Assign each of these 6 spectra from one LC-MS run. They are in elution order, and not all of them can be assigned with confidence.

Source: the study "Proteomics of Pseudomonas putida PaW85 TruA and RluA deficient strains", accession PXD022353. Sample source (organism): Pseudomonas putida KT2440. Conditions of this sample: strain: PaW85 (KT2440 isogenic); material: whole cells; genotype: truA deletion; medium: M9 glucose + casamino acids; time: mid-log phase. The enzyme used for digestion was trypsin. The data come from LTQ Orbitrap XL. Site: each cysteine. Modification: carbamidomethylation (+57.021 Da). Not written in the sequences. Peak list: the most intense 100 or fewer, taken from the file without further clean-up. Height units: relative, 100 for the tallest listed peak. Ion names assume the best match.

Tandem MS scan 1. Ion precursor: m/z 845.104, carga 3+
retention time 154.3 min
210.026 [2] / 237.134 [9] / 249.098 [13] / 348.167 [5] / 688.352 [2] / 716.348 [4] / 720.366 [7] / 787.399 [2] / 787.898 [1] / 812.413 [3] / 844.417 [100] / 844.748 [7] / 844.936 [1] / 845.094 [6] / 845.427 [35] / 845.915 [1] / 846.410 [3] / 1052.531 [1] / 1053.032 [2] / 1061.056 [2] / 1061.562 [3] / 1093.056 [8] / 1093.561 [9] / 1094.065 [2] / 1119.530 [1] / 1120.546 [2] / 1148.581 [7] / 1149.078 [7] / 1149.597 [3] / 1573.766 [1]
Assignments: 720.366 -> y6, 1119.530 -> y10, 688.352 -> y12^2 +KQ, 787.399 -> y14^2 +PT, 1148.581 -> y20^2, 237.134 -> b2 +VH, 787.898 -> y14^2 isotope, 1149.078 -> y20^2 isotope
Top candidate: VHGYFIELPTKQAEQAPGDYIR selected as M+1
How sure: weak

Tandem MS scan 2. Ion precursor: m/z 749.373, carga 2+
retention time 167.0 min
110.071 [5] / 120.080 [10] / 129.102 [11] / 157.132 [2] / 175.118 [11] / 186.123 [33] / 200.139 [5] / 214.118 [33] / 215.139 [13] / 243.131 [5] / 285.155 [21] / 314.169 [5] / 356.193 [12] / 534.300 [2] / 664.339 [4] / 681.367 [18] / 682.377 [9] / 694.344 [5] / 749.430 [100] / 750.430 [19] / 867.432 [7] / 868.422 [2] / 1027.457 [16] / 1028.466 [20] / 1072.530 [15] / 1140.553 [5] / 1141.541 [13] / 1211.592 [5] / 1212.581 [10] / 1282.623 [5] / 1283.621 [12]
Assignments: 175.118 -> y1 +R, 534.300 -> y4 +PVY, 681.367 -> y5 +F, 867.432 -> y7 +AD, 1027.457 -> y8 +C, 1140.553 -> y9 +L, 1211.592 -> y10 +A, 1282.623 -> y11 +A, 214.118 -> b2 +NV, 285.155 -> b3 +A, 356.193 -> b4 +A, 664.339 -> y5-NH3, 1141.541 -> b11-NH3, 186.123 -> a2, 120.080 -> imm(F), 682.377 -> y5 isotope, 1028.466 -> y8 isotope, 1283.621 -> y11 isotope
Top candidate: NVAALCADFPVYR selected as M+2
How sure: very strong

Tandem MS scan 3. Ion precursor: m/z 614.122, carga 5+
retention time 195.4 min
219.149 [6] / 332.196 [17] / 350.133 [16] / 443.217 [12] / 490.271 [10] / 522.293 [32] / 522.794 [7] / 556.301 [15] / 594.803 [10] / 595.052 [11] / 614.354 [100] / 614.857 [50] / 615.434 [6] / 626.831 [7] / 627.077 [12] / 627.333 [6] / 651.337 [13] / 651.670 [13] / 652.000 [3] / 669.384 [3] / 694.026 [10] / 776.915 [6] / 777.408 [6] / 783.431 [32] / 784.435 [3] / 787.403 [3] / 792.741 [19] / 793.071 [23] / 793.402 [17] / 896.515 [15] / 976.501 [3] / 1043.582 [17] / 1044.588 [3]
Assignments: 443.217 -> y6^2, 776.915 -> y12^2, 976.501 -> y17^2, 651.337 -> y17^3, 694.026 -> y19^3 +GA, 792.741 -> y22^3 +PAQ, 350.133 -> b3 +SDF, 651.670 -> y17^3 isotope, 652.000 -> y17^3 2nd isotope, 793.071 -> y22^3 isotope, 793.402 -> y22^3 2nd isotope
Top candidate: SDFVIKPAQGAGGDGILVIADRFEDRYR selected as M+1
How sure: weak

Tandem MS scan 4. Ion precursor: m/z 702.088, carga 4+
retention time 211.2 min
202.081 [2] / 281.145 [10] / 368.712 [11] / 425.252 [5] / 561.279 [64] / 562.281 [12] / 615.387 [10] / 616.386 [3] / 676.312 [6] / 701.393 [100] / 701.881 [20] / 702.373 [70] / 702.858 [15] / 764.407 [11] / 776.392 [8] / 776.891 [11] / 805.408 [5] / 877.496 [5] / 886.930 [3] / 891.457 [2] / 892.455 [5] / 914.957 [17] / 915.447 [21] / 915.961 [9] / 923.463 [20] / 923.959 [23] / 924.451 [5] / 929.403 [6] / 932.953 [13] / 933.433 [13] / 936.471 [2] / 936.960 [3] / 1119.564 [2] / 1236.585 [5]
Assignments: 561.279 -> y5, 281.145 -> y5^2, 676.312 -> y6 +D, 764.407 -> b6, 877.496 -> b7 +L, 1236.585 -> b22^2, 932.953 -> b17-H2O^2, 933.433 -> b17-NH3^2, 562.281 -> y5 isotope
Top candidate: FAFRELLASGSCFHTASVFDPMSAR selected as M+1
How sure: weak

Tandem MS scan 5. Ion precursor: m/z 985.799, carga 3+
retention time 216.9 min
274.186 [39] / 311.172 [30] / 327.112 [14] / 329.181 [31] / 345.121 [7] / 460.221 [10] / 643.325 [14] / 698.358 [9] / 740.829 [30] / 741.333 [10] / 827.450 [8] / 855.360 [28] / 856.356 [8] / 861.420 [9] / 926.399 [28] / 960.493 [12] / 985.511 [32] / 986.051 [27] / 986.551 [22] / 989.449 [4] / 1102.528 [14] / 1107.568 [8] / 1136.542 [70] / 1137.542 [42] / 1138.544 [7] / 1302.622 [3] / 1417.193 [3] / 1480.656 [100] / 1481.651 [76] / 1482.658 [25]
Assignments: 274.186 -> y2 +VR, 855.360 -> y7, 926.399 -> y8 +A, 1136.542 -> y10 +PI, 1480.656 -> y13 +PSC, 740.829 -> y13^2, 329.181 -> b3 +VTQ, 460.221 -> b4 +M, 989.449 -> b9, 1102.528 -> b10 +I, 311.172 -> b3-H2O, 327.112 -> int. PSC-H2O, 345.121 -> int. PSC, 741.333 -> y13^2 isotope, 856.356 -> y7 isotope, 1137.542 -> y10 isotope, 1138.544 -> y10 2nd isotope, 1481.651 -> y13 isotope, 1482.658 -> y13 2nd isotope
Top candidate: VTQMPGNFNILASTPSCPIAGMYDDVR selected as M+1
How sure: strong

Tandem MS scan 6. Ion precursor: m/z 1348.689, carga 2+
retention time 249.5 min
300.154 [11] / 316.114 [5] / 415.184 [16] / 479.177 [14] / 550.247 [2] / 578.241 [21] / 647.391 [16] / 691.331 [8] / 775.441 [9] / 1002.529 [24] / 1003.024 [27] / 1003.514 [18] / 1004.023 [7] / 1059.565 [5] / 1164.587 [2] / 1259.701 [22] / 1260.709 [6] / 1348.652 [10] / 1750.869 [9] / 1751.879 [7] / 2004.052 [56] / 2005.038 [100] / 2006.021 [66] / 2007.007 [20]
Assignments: 647.391 -> y5, 775.441 -> y7 +GA, 1259.701 -> y13, 1750.869 -> y17, 2004.052 -> y20 +PGV, 1002.529 -> y20^2, 479.177 -> b4, 578.241 -> b5 +V, 691.331 -> b6 +I, 1164.587 -> y23-NH3^2, 550.247 -> a5, 300.154 -> int. AEV, 316.114 -> int. DAE, 415.184 -> int. DAEV, 1003.024 -> y20^2 isotope, 1260.709 -> y13 isotope, 1751.879 -> y17 isotope
Top candidate: YDAEVIPGVCSMLGGASVLGAPLVYR selected as M+2
How sure: strong